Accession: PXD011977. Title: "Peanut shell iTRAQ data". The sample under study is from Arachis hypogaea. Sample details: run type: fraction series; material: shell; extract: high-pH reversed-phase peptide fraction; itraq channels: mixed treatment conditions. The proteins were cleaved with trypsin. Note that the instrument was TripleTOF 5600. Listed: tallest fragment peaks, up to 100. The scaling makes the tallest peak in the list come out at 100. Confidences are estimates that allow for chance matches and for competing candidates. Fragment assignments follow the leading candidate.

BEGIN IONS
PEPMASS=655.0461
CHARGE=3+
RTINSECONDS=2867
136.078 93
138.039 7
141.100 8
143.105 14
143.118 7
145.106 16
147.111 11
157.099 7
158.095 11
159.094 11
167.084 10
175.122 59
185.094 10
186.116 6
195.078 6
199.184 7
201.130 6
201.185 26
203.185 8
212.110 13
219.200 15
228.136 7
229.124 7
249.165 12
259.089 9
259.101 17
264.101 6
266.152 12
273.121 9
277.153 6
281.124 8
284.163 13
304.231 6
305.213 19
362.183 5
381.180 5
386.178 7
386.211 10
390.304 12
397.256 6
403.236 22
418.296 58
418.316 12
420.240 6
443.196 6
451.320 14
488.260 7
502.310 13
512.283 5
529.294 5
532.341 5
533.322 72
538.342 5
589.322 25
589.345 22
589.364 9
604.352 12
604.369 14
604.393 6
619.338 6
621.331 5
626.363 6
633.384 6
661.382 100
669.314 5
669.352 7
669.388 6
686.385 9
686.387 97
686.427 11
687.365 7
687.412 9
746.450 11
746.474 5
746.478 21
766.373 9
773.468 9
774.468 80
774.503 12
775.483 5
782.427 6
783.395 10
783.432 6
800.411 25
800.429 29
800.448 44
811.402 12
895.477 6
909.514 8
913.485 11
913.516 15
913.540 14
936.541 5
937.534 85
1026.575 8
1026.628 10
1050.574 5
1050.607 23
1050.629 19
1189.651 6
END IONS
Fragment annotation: 175.122 = y1 +R; 403.236 = y3 +LN[Deamidated]; 589.322 = y5 +SV; 686.385 = y6 +P; 800.429 = y7 +N; 913.516 = y8 +L; 1026.575 = y9 +L; 1189.651 = y10 +Y; 418.296 = b1 +[iTRAQ8plex]-I; 533.322 = b2 +N[Deamidated]; 604.369 = b3 +A; 661.382 = b4 +G; 774.468 = b5 +I; 937.534 = b6 +Y; 1050.607 = b7 +L; 158.095 = y1-NH3; 273.121 = y2-NH3; 669.352 = y6-NH3; 782.427 = y7-H2O; 783.395 = y7-NH3; 390.304 = a1; 633.384 = a4; 746.474 = a5; 157.099 = internal PS-CO; 185.094 = internal PS; 228.136 = internal LN; 266.152 = internal PSV-H2O; 277.153 = internal IY; 284.163 = internal PSV; 136.078 = Y immonium; 305.213 = tag ion; 783.432 = y7-H2O 13C
Putative IDs: {"[iTRAQ8plex]-IN[Deamidated]AGIYLLNPSVLN[Deamidated]R": "confident"}
Chemical formula: C82[13C]7H147N22[15N]O26
Monoisotopic mass: 1962.1093 Da
Mass error: +3.7 ppm
Share of listed intensity explained: 52%
Bond coverage: 12 of 14
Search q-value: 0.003
Neutral mass: 1962.116 Da